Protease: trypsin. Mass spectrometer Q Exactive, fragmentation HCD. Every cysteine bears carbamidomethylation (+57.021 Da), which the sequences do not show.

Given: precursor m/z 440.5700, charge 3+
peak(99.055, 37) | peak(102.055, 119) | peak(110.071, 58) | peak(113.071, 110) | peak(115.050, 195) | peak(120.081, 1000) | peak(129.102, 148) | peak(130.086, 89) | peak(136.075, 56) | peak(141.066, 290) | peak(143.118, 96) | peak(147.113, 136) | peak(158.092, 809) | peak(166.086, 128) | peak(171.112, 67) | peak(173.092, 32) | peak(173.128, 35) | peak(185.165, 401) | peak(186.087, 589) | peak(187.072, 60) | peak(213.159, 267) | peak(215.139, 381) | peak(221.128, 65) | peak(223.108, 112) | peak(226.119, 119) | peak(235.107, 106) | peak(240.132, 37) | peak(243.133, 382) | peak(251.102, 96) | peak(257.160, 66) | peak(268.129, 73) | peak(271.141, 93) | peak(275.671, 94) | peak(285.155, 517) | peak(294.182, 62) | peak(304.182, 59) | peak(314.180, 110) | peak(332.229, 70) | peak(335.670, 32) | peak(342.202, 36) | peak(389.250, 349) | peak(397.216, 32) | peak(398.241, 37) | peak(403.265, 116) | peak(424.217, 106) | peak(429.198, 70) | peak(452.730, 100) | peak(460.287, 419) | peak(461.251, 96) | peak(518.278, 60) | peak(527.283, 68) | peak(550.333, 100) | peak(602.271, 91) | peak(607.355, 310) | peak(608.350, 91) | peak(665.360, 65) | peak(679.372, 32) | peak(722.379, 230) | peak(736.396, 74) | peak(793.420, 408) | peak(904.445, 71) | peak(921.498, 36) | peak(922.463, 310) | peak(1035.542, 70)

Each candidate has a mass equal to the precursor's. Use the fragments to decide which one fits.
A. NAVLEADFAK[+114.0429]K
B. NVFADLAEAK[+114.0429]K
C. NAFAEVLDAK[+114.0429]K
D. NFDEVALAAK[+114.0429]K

NAVLEADFAK[+114.0429]K, listed as A. Matches among the b and y ions: 15 for A, 3 for B, 4 for C and 3 for D.

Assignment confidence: firm, 99%
Peak labels:
ion	m/z
y_1	147.113
y_2	389.250
y_3	460.287
y_4	607.355
y_4++	304.182
y_5	722.379
y_6	793.420
y_6++	397.216
y_7	922.463
y_8	1035.542
y_8++	518.278
b_2	186.087
b_3	285.155
b_4	398.241
b_5	527.283
y_1-H2O	129.102
y_1-NH3	130.086
y_7-H2O	904.445
y_7-H2O++	452.730
b_3-NH3	268.129
a_2	158.092
a_3	257.160
int. AV-CO	143.118
int. AV	171.112
int. VL-CO	185.165
int. AD	187.072
int. VL	213.159
int. LE-CO	215.139
int. LE	243.133
int. AK[+114.0429]	314.180
int. VLE	342.202
int. LEAD	429.198
int. FAK[+114.0429]	461.251
imm(E)	102.055
imm(F)	120.081